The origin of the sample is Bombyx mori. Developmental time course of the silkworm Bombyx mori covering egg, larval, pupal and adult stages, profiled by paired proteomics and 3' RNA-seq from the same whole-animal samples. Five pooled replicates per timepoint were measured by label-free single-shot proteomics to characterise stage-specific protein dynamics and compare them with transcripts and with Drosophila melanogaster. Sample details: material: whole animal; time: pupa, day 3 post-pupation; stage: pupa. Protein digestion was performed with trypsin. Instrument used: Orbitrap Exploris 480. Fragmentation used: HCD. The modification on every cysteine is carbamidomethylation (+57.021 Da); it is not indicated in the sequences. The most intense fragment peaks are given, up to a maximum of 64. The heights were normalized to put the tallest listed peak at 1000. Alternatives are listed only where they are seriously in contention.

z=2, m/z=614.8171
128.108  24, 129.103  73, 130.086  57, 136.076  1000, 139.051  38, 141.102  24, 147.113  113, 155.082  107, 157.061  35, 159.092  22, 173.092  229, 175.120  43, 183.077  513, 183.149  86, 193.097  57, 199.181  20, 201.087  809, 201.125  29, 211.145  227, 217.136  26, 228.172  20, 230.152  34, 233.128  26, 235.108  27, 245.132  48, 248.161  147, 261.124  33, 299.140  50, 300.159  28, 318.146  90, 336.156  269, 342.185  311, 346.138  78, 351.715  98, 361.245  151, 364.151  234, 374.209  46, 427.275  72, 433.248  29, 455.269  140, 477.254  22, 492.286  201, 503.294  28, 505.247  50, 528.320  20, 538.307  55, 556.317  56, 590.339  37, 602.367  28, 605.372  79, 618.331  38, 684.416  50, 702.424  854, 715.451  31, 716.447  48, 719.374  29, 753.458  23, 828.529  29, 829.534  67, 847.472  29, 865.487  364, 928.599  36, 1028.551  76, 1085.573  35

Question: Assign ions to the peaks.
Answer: 147.113 (y1); 248.161 (y2); 361.245 (y3); 492.286 (y4); 605.372 (y5); 702.424 (y6); 351.715 (y6(2+)); 865.487 (y7); 433.248 (y7(2+)); 1028.551 (y8); 1085.573 (y9); 201.087 (b2); 364.151 (b3); 129.103 (y1-H2O); 130.086 (y1-NH3); 230.152 (y2-H2O); 684.416 (y6-H2O); 847.472 (y7-H2O); 183.077 (b2-H2O); 346.138 (b3-H2O); 173.092 (a2); 336.156 (a3); 183.149 (int PL-CO); 211.145 (int PL); 217.136 (int LM-CO); 233.128 (int YP-CO); 245.132 (int LM); 261.124 (int YP); 342.185 (int PLM); 374.209 (int YPL); 455.269 (int PLML); 505.247 (int YPLM); 556.317 (int PLMLT); 136.076 (immonium Y)

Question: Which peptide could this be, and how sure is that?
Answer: [Acetyl]-TGYYPLMLTK
Conf.: highly likely

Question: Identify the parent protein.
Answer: Sex-specific storage-protein 2 (SP2, P20613), residues 299 to 308; the same sequence is also encoded elsewhere (other genes: 4).

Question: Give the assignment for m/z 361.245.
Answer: m/z 361.245 corresponds to y3, i.e. the last 3 residues (LTK), charge 1+.

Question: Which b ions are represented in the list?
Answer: b2 and b3.

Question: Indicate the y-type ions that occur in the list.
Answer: y1, y2, y3, y4, y5, y6, y7, y8 and y9.